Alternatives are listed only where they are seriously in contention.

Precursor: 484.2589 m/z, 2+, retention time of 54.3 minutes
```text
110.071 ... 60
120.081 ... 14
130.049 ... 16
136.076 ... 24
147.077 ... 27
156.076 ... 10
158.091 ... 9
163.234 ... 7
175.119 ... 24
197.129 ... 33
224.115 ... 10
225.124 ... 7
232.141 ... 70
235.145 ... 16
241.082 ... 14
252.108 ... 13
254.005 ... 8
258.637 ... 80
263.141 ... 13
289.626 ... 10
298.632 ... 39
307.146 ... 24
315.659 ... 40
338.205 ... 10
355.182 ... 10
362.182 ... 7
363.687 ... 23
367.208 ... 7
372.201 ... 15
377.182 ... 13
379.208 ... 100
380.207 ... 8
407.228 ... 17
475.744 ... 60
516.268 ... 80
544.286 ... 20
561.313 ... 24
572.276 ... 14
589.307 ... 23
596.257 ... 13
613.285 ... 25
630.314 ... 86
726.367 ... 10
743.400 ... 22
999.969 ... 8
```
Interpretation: [-17.0265]-QLLNHFGR
Certainty: 99%
Precursor error: -0.3 ppm
Matched intensity: 76%
Bond coverage: 6 of 7
Observed mass: 966.503 Da
Ions assigned: 175.119 [y1+]; 232.141 [y2+]; 379.208 [y3+]; 516.268 [y4+]; 258.637 [y4++]; 630.314 [y5+]; 315.659 [y5++]; 743.400 [y6+]; 372.201 [y6++]; 225.124 [b2+]; 338.205 [b3+]; 589.307 [b5+]; 158.091 [y1-NH3+]; 362.182 [y3-NH3+]; 613.285 [y5-NH3+]; 307.146 [y5-NH3++]; 726.367 [y6-NH3+]; 363.687 [y6-NH3++]; 572.276 [b5-NH3+]; 197.129 [a2+]; 561.313 [a5+]; 475.744 [precursor-NH3++]; 224.115 [int. NH-CO]; 252.108 [int. NH]; 110.071 [imm H]; 120.081 [imm F]

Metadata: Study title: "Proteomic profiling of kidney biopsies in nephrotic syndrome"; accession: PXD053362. The biological material was derived from Homo sapiens. Sample conditions: material: laser-microdissected kidney biopsy tissue (FFPE); clinical group: idiopathic nephrotic syndrome. The proteins were cleaved with trypsin. Measured on Orbitrap Exploris 480 (HCD).